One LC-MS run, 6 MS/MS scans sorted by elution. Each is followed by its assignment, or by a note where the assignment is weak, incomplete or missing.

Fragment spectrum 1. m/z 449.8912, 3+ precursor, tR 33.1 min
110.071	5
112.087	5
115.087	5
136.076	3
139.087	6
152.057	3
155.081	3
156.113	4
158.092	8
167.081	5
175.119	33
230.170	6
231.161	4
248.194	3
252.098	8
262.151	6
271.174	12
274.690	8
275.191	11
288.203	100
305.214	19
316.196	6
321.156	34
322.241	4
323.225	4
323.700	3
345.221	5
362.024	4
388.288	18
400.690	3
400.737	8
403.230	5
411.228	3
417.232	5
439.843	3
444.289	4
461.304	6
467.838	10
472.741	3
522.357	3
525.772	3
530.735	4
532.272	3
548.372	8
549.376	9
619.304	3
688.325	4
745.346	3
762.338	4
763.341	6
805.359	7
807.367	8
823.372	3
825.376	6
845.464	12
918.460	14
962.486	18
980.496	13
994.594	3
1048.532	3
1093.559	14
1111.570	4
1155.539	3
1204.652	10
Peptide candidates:
1. (tmtpro)-RTS(ph)SEDLR	highly likely
2. (tmtpro)-RT(ph)SSEDLR	less likely
The peaks do not settle the modification site.
Molecular formula: C45[13C]7H92N15[15N]2O22P
Explained intensity: 42%
Species: Mus musculus
Precursor neutral mass: 1346.652 Da
Fragment assignments for the leading candidate:
110.071	5	?
112.087	5	imm R-NH3
115.087	5	?
136.076	3	?
139.087	6	?
152.057	3	?
155.081	3	?
156.113	4	?
158.092	8	y1-NH3
167.081	5	?
175.119	33	y1
230.170	6	?
231.161	4	b1(2+)
248.194	3	?
252.098	8	?
262.151	6	?
271.174	12	y2-NH3
274.690	8	?
275.191	11	?
288.203	100	y2
305.214	19	cleaved tag
316.196	6	b3-H3PO4(2+)
321.156	34	?
322.241	4	?
323.225	4	?
323.700	3	?
345.221	5	?
362.024	4	?
388.288	18	?
400.690	3	?
400.737	8	?
403.230	5	y3
411.228	3	?
417.232	5	p-H3PO4(3+)
439.843	3	?
444.289	4	?
461.304	6	?
467.838	10	?
472.741	3	?
522.357	3	?
525.772	3	?
530.735	4	b6(2+)
532.272	3	y4
548.372	8	?
549.376	9	?
619.304	3	y5
688.325	4	y6-H3PO4
745.346	3	?
762.338	4	?
763.341	6	?
805.359	7	?
807.367	8	?
823.372	3	?
825.376	6	?
845.464	12	?
918.460	14	?
962.486	18	b6-H3PO4
980.496	13	?
994.594	3	?
1048.532	3	?
1093.559	14	?
1111.570	4	?
1155.539	3	b7-H2O
1204.652	10	?

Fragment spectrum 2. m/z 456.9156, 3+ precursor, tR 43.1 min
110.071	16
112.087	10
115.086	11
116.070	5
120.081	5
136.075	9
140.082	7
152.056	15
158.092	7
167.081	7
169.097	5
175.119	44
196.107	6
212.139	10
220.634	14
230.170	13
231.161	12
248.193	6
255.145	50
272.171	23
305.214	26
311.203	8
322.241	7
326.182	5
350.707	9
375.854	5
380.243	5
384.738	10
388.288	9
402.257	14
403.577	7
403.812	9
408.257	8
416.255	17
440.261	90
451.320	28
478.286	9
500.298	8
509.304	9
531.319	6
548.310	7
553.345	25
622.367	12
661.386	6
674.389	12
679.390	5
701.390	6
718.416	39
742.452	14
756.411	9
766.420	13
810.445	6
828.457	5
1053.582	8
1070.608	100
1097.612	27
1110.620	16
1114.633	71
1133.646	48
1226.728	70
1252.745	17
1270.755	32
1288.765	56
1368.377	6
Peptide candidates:
1. (tmtpro)-RSTS(ph)LPAPR	highly likely
Molecular formula: C49[13C]7H99N16[15N]2O19P
Explained intensity: 34%
Species: Mus musculus
Precursor neutral mass: 1367.725 Da
Fragment assignments:
110.071	16	?
112.087	10	imm R-NH3
115.086	11	?
116.070	5	?
120.081	5	?
136.075	9	?
140.082	7	?
152.056	15	?
158.092	7	y1-NH3
167.081	7	?
169.097	5	?
175.119	44	y1
196.107	6	?
212.139	10	?
220.634	14	y4(2+)
230.170	13	?
231.161	12	b1(2+)
248.193	6	?
255.145	50	y2-NH3
272.171	23	y2
305.214	26	cleaved tag
311.203	8	?
322.241	7	?
326.182	5	y3-NH3
350.707	9	?
375.854	5	?
380.243	5	?
384.738	10	?
388.288	9	?
402.257	14	?
403.577	7	?
403.812	9	?
408.257	8	?
416.255	17	b5-H3PO4(2+)
440.261	90	y4
451.320	28	?
478.286	9	?
500.298	8	b7-H3PO4(2+)
509.304	9	?
531.319	6	b2-NH3
548.310	7	?
553.345	25	y5
622.367	12	y6-H3PO4
661.386	6	?
674.389	12	?
679.390	5	?
701.390	6	?
718.416	39	b4-H3PO4
742.452	14	?
756.411	9	?
766.420	13	?
810.445	6	y8-H3PO4
828.457	5	?
1053.582	8	?
1070.608	100	?
1097.612	27	?
1110.620	16	?
1114.633	71	?
1133.646	48	?
1226.728	70	?
1252.745	17	?
1270.755	32	?
1288.765	56	?
1368.377	6	?

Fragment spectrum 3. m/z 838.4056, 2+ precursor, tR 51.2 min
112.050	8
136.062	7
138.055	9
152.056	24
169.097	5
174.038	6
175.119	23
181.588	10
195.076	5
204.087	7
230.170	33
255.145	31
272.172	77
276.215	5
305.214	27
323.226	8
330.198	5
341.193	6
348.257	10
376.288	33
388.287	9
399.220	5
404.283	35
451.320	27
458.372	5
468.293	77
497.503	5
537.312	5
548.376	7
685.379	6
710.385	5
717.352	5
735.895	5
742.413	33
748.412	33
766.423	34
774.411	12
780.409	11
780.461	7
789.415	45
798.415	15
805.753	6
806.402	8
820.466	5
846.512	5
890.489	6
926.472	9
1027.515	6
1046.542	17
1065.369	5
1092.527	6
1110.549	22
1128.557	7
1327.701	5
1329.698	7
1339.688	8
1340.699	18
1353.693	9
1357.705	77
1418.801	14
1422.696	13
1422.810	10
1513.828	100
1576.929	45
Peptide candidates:
1. (tmtpro)-VM(ox)TASGSSS(ph)PVPR	highly likely
2. (tmtpro)-VM(ox)TAS(ph)GSSSPVPR	less likely
The peaks do not settle the modification site.
Molecular formula: C60[13C]7H116N17[15N]2O26PS
Explained intensity: 36%
Species: Mus musculus
Precursor neutral mass: 1674.797 Da
Fragment assignments for the leading candidate:
112.050	8	?
136.062	7	?
138.055	9	?
152.056	24	?
169.097	5	?
174.038	6	?
175.119	23	y1
181.588	10	?
195.076	5	?
204.087	7	?
230.170	33	?
255.145	31	y2-NH3
272.172	77	y2
276.215	5	?
305.214	27	cleaved tag
323.226	8	?
330.198	5	?
341.193	6	?
348.257	10	?
376.288	33	a1
388.287	9	?
399.220	5	?
404.283	35	b1
451.320	27	?
458.372	5	?
468.293	77	y4
497.503	5	?
537.312	5	y5-H3PO4
548.376	7	?
685.379	6	?
710.385	5	?
717.352	5	?
735.895	5	?
742.413	33	?
748.412	33	?
766.423	34	?
774.411	12	?
780.409	11	?
780.461	7	?
789.415	45	p-H3PO4(2+)
798.415	15	?
805.753	6	?
806.402	8	p-CH4SO(2+)
820.466	5	?
846.512	5	?
890.489	6	b7-CH4SO
926.472	9	y10-H3PO4
1027.515	6	y11-H3PO4
1046.542	17	?
1065.369	5	?
1092.527	6	?
1110.549	22	b9-H3PO4
1128.557	7	?
1327.701	5	?
1329.698	7	?
1339.688	8	?
1340.699	18	?
1353.693	9	?
1357.705	77	?
1418.801	14	?
1422.696	13	?
1422.810	10	?
1513.828	100	?
1576.929	45	?

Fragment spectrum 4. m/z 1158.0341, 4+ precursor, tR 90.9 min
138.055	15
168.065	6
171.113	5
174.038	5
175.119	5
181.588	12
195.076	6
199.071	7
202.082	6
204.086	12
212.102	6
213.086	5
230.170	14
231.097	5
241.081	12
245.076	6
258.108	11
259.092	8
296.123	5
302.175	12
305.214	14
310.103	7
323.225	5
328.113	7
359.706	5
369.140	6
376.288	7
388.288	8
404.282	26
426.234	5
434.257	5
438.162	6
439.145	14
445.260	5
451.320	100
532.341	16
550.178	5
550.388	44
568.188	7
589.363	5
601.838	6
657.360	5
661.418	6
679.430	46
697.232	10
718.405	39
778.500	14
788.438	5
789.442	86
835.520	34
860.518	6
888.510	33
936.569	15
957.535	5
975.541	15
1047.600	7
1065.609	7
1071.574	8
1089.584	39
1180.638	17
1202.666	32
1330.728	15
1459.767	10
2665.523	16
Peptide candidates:
1. (tmtpro)-VQGEAVSNIQENTQT(ph)PTVQEES(ph)EEEEVDETGVEVK(tmtpro)	less likely
2. (tmtpro)-VQGEAVSNIQENT(ph)QT(ph)PTVQEESEEEEVDETGVEVK(tmtpro)	less likely
3. (tmtpro)-VQGEAVSNIQENTQT(ph)PT(ph)VQEESEEEEVDETGVEVK(tmtpro)	less likely
4. (tmtpro)-VQGEAVSNIQENT(ph)QTPTVQEES(ph)EEEEVDETGVEVK(tmtpro)	less likely
The peaks do not settle the modification site.
Species: Mus musculus
Precursor neutral mass: 4628.107 Da
Fragment assignments for the leading candidate:
138.055	15	?
168.065	6	?
171.113	5	int(AV)
174.038	5	?
175.119	5	?
181.588	12	?
195.076	6	?
199.071	7	?
202.082	6	int(SN)
204.086	12	?
212.102	6	?
213.086	5	int(ET-H2O)
230.170	14	?
231.097	5	int(ET)
241.081	12	int(EE-H2O)
245.076	6	int(DE)
258.108	11	int(QE)
259.092	8	int(EE)
296.123	5	?
302.175	12	?
305.214	14	cleaved tag
310.103	7	?
323.225	5	?
328.113	7	?
359.706	5	?
369.140	6	?
376.288	7	a1
388.288	8	?
404.282	26	b1
426.234	5	int(PTVQ)
434.257	5	?
438.162	6	?
439.145	14	?
445.260	5	?
451.320	100	y1
532.341	16	b2
550.178	5	?
550.388	44	y2
568.188	7	?
589.363	5	b3
601.838	6	?
657.360	5	?
661.418	6	y3-H2O
679.430	46	y3
697.232	10	?
718.405	39	b4
778.500	14	y4
788.438	5	?
789.442	86	b5
835.520	34	y5
860.518	6	a6
888.510	33	b6
936.569	15	y6
957.535	5	b7-H2O
975.541	15	b7
1047.600	7	y7-H2O
1065.609	7	y7
1071.574	8	b8-H2O
1089.584	39	b8
1180.638	17	y8
1202.666	32	b9
1330.728	15	b10
1459.767	10	b11
2665.523	16	?

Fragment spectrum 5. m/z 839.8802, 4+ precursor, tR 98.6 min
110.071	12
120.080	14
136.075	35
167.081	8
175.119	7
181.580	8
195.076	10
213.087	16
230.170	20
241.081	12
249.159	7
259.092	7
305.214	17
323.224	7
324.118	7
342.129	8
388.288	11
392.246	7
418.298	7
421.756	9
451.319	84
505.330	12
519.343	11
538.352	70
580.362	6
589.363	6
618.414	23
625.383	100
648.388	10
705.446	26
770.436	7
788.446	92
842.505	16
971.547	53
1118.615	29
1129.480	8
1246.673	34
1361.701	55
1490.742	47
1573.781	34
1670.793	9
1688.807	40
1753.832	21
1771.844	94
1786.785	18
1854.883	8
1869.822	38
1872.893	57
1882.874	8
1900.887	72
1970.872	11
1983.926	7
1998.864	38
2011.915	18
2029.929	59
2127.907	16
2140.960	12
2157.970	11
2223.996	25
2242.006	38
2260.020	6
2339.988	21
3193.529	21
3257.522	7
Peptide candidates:
1. (tmtpro)-SLLSHEFQDET(ph)DT(ph)EEETLYSSK(tmtpro)	more likely than not
2. (tmtpro)-SLLSHEFQDET(ph)DTEEET(ph)LYSSK(tmtpro)	less likely
3. (tmtpro)-SLLSHEFQDETDT(ph)EEET(ph)LYSSK(tmtpro)	less likely
The peaks do not settle the modification site.
Species: Mus musculus
Precursor neutral mass: 3355.492 Da
Fragment assignments for the leading candidate:
110.071	12	imm H
120.080	14	imm F
136.075	35	imm Y
167.081	8	?
175.119	7	?
181.580	8	?
195.076	10	?
213.087	16	?
230.170	20	?
241.081	12	int(EE-H2O)
249.159	7	?
259.092	7	int(EE)
305.214	17	cleaved tag
323.224	7	?
324.118	7	?
342.129	8	?
388.288	11	?
392.246	7	b1
418.298	7	?
421.756	9	b5(2+)
451.319	84	y1
505.330	12	b2
519.343	11	?
538.352	70	y2
580.362	6	?
589.363	6	?
618.414	23	b3
625.383	100	y3
648.388	10	?
705.446	26	b4
770.436	7	y4-H2O
788.446	92	y4
842.505	16	b5
971.547	53	b6
1118.615	29	b7
1129.480	8	?
1246.673	34	b8
1361.701	55	b9
1490.742	47	b10
1573.781	34	b11-H3PO4
1670.793	9	?
1688.807	40	b12-H3PO4
1753.832	21	?
1771.844	94	?
1786.785	18	b12
1854.883	8	?
1869.822	38	b13-H3PO4
1872.893	57	?
1882.874	8	?
1900.887	72	?
1970.872	11	?
1983.926	7	?
1998.864	38	b14-H3PO4
2011.915	18	?
2029.929	59	?
2127.907	16	b15-H3PO4
2140.960	12	?
2157.970	11	?
2223.996	25	?
2242.006	38	?
2260.020	6	?
2339.988	21	?
3193.529	21	?
3257.522	7	?

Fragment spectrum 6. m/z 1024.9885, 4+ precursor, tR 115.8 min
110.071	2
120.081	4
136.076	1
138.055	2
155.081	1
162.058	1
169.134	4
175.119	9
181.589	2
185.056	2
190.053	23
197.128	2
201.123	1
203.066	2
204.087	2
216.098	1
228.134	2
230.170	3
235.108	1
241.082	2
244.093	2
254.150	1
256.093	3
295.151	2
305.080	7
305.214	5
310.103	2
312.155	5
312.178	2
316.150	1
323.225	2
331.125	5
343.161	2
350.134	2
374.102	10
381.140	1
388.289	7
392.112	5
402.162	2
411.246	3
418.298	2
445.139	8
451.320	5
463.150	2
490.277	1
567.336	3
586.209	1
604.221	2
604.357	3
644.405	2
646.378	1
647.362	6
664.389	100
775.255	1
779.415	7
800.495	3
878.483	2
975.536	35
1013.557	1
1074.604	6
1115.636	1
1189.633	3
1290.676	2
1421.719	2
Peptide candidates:
1. (ac)-M(ox)DSASQDINLNS(ph)PNK(tmtpro)GVLSDFMTDVPVDPGVVHR	about even
2. (ac)-M(ox)DSASQDINLNSPNK(tmtpro)GVLS(ph)DFMTDVPVDPGVVHR	less likely
3. (ac)-M(ox)DSAS(ph)QDINLNSPNK(tmtpro)GVLSDFMTDVPVDPGVVHR	less likely
The peaks do not settle the modification site.
Species: Mus musculus
Precursor neutral mass: 4095.925 Da
Fragment assignments for the leading candidate:
110.071	2	imm H
120.081	4	imm F
136.076	1	?
138.055	2	?
155.081	1	int(PG)
162.058	1	a1
169.134	4	int(VP-CO)
175.119	9	y1
181.589	2	?
185.056	2	int(DS-H2O)
190.053	23	b1
197.128	2	int(VP)
201.123	1	int(LS)
203.066	2	int(DS)
204.087	2	?
216.098	1	int(SQ)
228.134	2	int(IN)
230.170	3	?
235.108	1	?
241.082	2	b2-CH4SO
244.093	2	int(QD)
254.150	1	int(PGV)
256.093	3	?
295.151	2	y2-NH3
305.080	7	b2
305.214	5	cleaved tag
310.103	2	?
312.155	5	int(DVP)
312.178	2	y2
316.150	1	int(LSD)
323.225	2	?
331.125	5	int(SQD)
343.161	2	int(DIN)
350.134	2	int(SDF)
374.102	10	b3-H2O
381.140	1	?
388.289	7	?
392.112	5	b3
402.162	2	int(ASQD)
411.246	3	y3
418.298	2	?
445.139	8	b4-H2O
451.320	5	?
463.150	2	b4
490.277	1	int(PGVVH)
567.336	3	y5
586.209	1	?
604.221	2	?
604.357	3	?
644.405	2	int(PNK(tmtpro))
646.378	1	?
647.362	6	y6-NH3
664.389	100	y6
775.255	1	b7-H2O
779.415	7	y7
800.495	3	int(PNK(tmtpro)GV)
878.483	2	y8
975.536	35	y9
1013.557	1	?
1074.604	6	y10
1115.636	1	?
1189.633	3	y11
1290.676	2	y12
1421.719	2	y13

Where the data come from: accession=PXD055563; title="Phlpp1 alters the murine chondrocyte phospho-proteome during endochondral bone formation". Sample source (organism): Mus musculus. The sample: material: chondrocytes; extract: phosphopeptide enriched (Fe-NTA); fraction: 05. Proteins were cut into peptides with trypsin. The mass spectrometer used for acquisition was Orbitrap Fusion Lumos.